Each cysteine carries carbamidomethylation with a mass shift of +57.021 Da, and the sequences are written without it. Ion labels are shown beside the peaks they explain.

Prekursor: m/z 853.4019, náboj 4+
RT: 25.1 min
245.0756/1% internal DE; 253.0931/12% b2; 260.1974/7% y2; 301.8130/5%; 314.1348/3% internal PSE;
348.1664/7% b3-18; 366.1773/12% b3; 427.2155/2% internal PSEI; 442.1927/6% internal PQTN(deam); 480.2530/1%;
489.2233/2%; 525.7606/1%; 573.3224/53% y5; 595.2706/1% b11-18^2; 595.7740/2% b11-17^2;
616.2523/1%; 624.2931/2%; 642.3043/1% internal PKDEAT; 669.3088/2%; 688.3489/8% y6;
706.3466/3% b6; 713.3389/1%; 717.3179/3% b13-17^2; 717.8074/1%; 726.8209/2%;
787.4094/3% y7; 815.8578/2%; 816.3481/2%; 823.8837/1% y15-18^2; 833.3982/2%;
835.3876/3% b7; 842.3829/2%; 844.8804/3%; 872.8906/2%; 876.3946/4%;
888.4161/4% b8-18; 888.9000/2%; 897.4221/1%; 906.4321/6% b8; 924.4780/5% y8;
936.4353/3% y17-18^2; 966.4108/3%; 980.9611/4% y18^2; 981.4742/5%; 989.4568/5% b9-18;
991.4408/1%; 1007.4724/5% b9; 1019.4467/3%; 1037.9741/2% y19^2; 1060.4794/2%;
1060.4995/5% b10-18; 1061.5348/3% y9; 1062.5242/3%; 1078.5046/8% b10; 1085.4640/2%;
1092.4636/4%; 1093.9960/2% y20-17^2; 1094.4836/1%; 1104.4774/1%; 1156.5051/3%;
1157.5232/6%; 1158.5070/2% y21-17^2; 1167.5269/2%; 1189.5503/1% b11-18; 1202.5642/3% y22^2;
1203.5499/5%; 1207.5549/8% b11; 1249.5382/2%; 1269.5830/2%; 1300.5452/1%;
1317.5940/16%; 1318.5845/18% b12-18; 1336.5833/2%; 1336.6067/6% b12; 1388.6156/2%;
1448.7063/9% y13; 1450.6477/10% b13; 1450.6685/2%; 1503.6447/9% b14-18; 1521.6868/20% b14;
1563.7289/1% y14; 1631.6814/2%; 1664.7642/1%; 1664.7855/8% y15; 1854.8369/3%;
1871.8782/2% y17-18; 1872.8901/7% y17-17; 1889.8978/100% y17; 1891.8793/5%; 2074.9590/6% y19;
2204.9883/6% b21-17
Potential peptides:
1. HDLPKDEATAEENAPQTN(deam)GTTQHHVDPSEIK [confident]
Modifications: deamidation on N18; Calculated mass: 3409.5658 Da; Error: +3.7 ppm; Protein: AMP-activated protein kinase glycogen-binding domain-containing protein (SMACR_07073, A0A8S8ZLW7); Position in protein: 105-135; Organism: Sordaria macrospora; Precursor neutral mass: 3409.578 Da

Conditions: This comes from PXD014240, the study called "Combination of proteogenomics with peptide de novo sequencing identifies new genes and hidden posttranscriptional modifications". Organism(s): Sordaria macrospora. Recorded for this sample: strain: R19027 (wild type); genotype: wild type; genome: PRJNA391581; material: mycelium; time: 7 days; medium: BMM liquid medium; method: trypsin digestion, pH 8. Proteolytic enzyme: trypsin.